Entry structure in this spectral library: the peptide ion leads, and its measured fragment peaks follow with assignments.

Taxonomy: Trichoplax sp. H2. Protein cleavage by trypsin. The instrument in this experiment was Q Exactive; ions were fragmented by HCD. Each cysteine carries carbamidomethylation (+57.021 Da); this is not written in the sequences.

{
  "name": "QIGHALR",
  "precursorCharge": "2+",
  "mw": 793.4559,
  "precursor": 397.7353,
  "peakList": {"56.05": 0.13, "60.05": 0.02, "60.06": 0.02, "60.70": 0.02, "61.48": 0.02, "70.03": 0.02, "70.07": 0.17, "72.08": 0.35, "74.06": 0.17, "77.63": 0.02, "83.06": 0.10, "84.04": [0.17, "immonium Q-NH3"], "84.08": 0.23, "86.10": [0.39, "immonium L/I"], "88.04": 0.03, "96.76": 0.06, "101.07": [0.11, "a1+"], "102.06": 0.02, "104.05": 0.12, "106.05": 0.02, "110.07": [0.42, "immonium H"], "112.09": [0.03, "immonium R-NH3"], "115.09": 0.04, "116.07": 0.03, "119.08": 0.02, "129.07": 0.15, "129.07": 0.02, "129.10": 0.16, "130.09": 0.03, "136.08": 0.17, "147.11": 0.07, "147.94": 0.02, "158.09": [0.08, "y1-NH3+"], "167.09": [0.15, "internal GH-CO"], "169.13": 0.07, "175.12": [0.55, "y1+"], "195.09": [0.08, "internal GH"], "196.14": 0.77, "197.13": 0.42, "209.10": [0.04, "internal HA"], "214.15": [0.41, "a2+"], "219.83": 0.02, "223.11": 0.03, "224.14": [0.14, "b2-H2O+"], "225.12": [0.04, "b2-NH3+"], "242.15": [0.03, "b2+"], "248.65": [0.28, "y4++"], "249.16": 0.03, "259.04": 0.02, "259.64": 0.11, "266.12": [0.09, "internal GHA"], "274.19": 0.07, "277.16": [0.32, "y5++"], "288.20": [0.14, "y2+"], "333.71": [0.03, "y6++"], "342.22": [0.02, "y3-NH3+"], "345.22": 0.02, "359.24": [0.56, "y3+"], "379.72": 0.07, "380.22": 0.10, "388.73": [1.00, "parent-H2O++"], "389.22": [0.94, "parent-NH3++"], "391.21": 0.20, "419.20": [0.12, "b4-NH3+"], "422.21": 0.03, "423.21": 0.02, "461.28": 0.02, "490.24": [0.03, "b5-NH3+"], "496.30": [0.12, "y4+"], "517.31": 0.02, "536.30": [0.02, "y5-NH3+"], "553.32": [0.55, "y5+"], "625.31": 0.02}
}
Posterior probability: 0.99

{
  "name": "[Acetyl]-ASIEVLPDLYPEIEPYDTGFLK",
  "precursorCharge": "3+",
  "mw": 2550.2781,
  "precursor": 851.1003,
  "peakList": {"175.12": 0.03, "183.08": [0.03, "b2-H2O+"], "183.11": [0.02, "internal SI-H2O"], "185.09": [0.03, "internal PD-CO"], "185.16": 0.02, "187.14": 0.02, "197.13": 0.03, "199.11": [0.10, "internal PE-CO"], "199.18": 0.02, "201.09": [0.12, "b2+"], "201.12": [0.17, "internal SI"], "213.09": [0.39, "internal PD"], "215.14": [0.06, "internal IE-CO"], "227.10": [0.29, "internal PE"], "229.12": [0.06, "internal EV"], "233.13": 0.02, "243.13": [0.14, "internal IE"], "244.16": 0.09, "260.19": [0.08, "y2+"], "268.16": 0.11, "286.15": 0.02, "286.17": [0.16, "a3+"], "296.16": [0.44, "b3-H2O+"], "296.19": 0.02, "298.17": 0.03, "306.14": [0.02, "internal TGF"], "314.17": [0.47, "b3+"], "317.22": 0.03, "326.13": 0.02, "326.17": [0.68, "internal LPD"], "326.21": 0.02, "330.16": [0.18, "internal SIE"], "340.19": [0.15, "internal PEI"], "342.20": [0.03, "internal IEV"], "344.20": 0.02, "346.13": 0.02, "376.15": [0.07, "internal PYD"], "411.26": 0.02, "425.20": [0.02, "b4-H2O+"], "429.23": [0.02, "internal SIEV"], "439.25": [0.03, "internal EVLP"], "443.21": [1.00, "b4+"], "461.24": 0.23, "464.28": [0.06, "y4+"], "469.23": [0.15, "internal PEIE"], "470.74": [0.09, "y8++"], "473.23": 0.03, "489.23": [0.22, "internal PDLY"], "501.33": 0.02, "542.28": [0.54, "b5+"], "554.28": 0.02, "565.33": [0.22, "y5+"], "574.32": 0.08, "588.29": 0.02, "602.31": 0.07, "618.27": 0.02, "637.36": 0.02, "655.36": [0.07, "b6+"], "680.36": [0.06, "y6+"], "681.28": 0.02, "704.85": [0.13, "y12++"], "715.33": 0.03, "717.34": 0.02, "737.37": 0.02, "776.37": 0.02, "786.38": [0.02, "y13++"], "808.40": 0.02, "826.96": 0.02, "828.41": 0.03, "830.43": 0.02, "844.37": 0.06, "849.44": 0.02, "876.48": 0.02, "887.47": 0.03, "888.98": 0.02, "922.45": [0.02, "y8-H2O+"], "926.02": 0.02, "940.47": [0.60, "y8+"], "957.46": 0.06, "962.52": 0.02, "976.53": 0.06, "986.39": 0.02, "988.51": 0.02, "1033.56": 0.02, "1034.52": 0.02, "1046.05": 0.03, "1051.50": [0.06, "y9-H2O+"], "1069.51": [0.17, "y9+"], "1116.48": 0.02, "1182.60": [0.11, "y10+"], "1183.62": 0.02, "1192.59": 0.06, "1305.67": 0.02, "1311.63": [0.03, "y11+"], "1342.62": 0.02, "1391.70": 0.02, "1408.69": [0.61, "y12+"], "1451.77": 0.02, "1571.75": [0.06, "y13+"], "1572.78": 0.03}
}
Posterior probability: 0.99

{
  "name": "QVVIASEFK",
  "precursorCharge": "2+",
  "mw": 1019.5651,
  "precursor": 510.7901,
  "peakList": {"72.08": [0.49, "immonium V"], "74.06": 0.05, "74.30": 0.01, "84.04": [0.12, "immonium E-H2O"], "84.08": [0.17, "immonium K-NH3"], "84.73": 0.01, "85.71": 0.01, "86.10": [1.00, "immonium L/I"], "87.06": 0.02, "88.04": 0.02, "89.07": 0.05, "96.75": 0.06, "101.07": [0.07, "a1+"], "102.05": 0.01, "102.06": [0.10, "immonium E"], "104.05": 0.06, "110.07": 0.12, "120.08": [0.14, "immonium F"], "120.13": 0.01, "129.07": 0.02, "129.10": [0.27, "y1-H2O+"], "130.09": [0.10, "y1-NH3+"], "131.36": 0.01, "136.08": 0.09, "147.11": [0.16, "y1+"], "155.12": 0.02, "157.13": [0.01, "internal IA-CO"], "171.08": 0.02, "171.11": 0.01, "173.12": 0.01, "173.13": 0.06, "175.12": 0.09, "182.13": 0.12, "183.11": 0.14, "183.15": 0.01, "185.13": [0.02, "internal IA"], "185.16": [0.12, "internal VI-CO"], "187.14": 0.06, "189.09": [0.05, "internal SE-CO"], "197.13": 0.05, "200.10": 0.02, "200.14": [0.16, "a2+"], "201.12": 0.05, "209.41": 0.01, "210.12": [0.08, "b2-H2O+"], "213.16": [0.01, "internal VI"], "215.14": 0.06, "217.08": [0.06, "internal SE"], "223.16": 0.12, "228.13": [0.06, "b2+"], "229.12": 0.02, "230.08": 0.02, "232.14": 0.02, "239.10": 0.01, "240.10": 0.01, "243.13": 0.04, "246.18": 0.01, "251.15": 0.06, "258.14": 0.02, "259.07": 0.02, "261.97": 0.02, "276.16": 0.02, "282.18": 0.01, "294.18": [0.15, "y2+"], "309.19": [0.02, "b3-H2O+"], "310.17": [0.05, "b3-NH3+"], "311.37": 0.01, "326.17": 0.01, "345.22": 0.02, "362.24": 0.02, "369.22": 0.03, "382.69": 0.03, "423.22": [0.01, "y3+"], "432.26": 0.05, "464.22": 0.02, "477.27": 0.02, "479.27": 0.02, "479.43": 0.01, "488.24": 0.02, "493.65": 0.01, "499.74": 0.09, "500.23": 0.02, "501.78": [0.13, "parent-H2O++"], "545.34": 0.05, "549.27": 0.07, "553.76": 0.01, "581.29": [0.19, "y5+"], "590.36": 0.02, "657.86": 0.03, "658.82": 0.02, "678.19": 0.02, "692.37": 0.05, "694.37": [0.12, "y6+"], "703.44": 0.02, "733.36": 0.03, "757.41": 0.01, "771.47": 0.08, "779.41": 0.01, "793.44": [0.12, "y7+"], "829.64": 0.01}
}
Posterior probability: 0.99